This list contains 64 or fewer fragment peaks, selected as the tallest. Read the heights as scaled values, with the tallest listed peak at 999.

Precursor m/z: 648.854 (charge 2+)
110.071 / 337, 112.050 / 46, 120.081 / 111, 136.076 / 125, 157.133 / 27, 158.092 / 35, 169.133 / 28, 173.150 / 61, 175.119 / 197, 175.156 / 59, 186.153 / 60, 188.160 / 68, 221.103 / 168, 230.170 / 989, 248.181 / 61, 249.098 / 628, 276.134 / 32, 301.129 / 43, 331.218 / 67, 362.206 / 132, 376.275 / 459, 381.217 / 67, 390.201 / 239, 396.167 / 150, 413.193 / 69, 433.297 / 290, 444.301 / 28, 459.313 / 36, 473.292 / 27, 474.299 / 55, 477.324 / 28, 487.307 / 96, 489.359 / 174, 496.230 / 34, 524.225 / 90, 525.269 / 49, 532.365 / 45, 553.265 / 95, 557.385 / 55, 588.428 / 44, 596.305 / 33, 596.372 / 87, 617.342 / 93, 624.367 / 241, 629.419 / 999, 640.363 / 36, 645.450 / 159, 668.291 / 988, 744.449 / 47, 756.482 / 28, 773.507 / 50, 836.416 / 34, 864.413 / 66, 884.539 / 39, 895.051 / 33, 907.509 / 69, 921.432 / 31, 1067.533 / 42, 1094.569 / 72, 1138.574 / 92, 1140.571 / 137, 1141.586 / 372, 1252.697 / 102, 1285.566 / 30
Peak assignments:
376.28: y1 +K[TMT6plex]
433.30: y2 +G
532.37: y3 +V
629.42: y4 +P
744.45: y5 +D
907.51: y6 +Y
390.20: b1 +[TMT6plex]-C[Carbamidomethyl]
553.27: b2 +Y
668.29: b3 +D
864.41: b5 +PV
921.43: b6 +G
362.21: a1
525.27: a2
836.42: a5
136.08: immonium Y
230.17: whole tag
Likeliest peptide: [TMT6plex]-C[Carbamidomethyl]YDPVGK[TMT6plex] [0.99]
Modified residues: a TMT 6/10/11-plex tag on the N-terminus, carbamidomethylation on C1 and a TMT 6/10/11-plex tag on K7
Elemental formula: C52[13C]8H95N11[15N]2O16S
Theoretical neutral mass: 1295.6950 Da
Cleavages seen: 6 of 6
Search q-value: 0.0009
Taxon: Homo sapiens

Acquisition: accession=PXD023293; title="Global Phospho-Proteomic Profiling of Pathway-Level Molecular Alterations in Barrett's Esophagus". Species: Homo sapiens. Digestion: trypsin. Instrument = Q Exactive HF-X. The software merged each recognised isotope cluster into one peak at charge 1.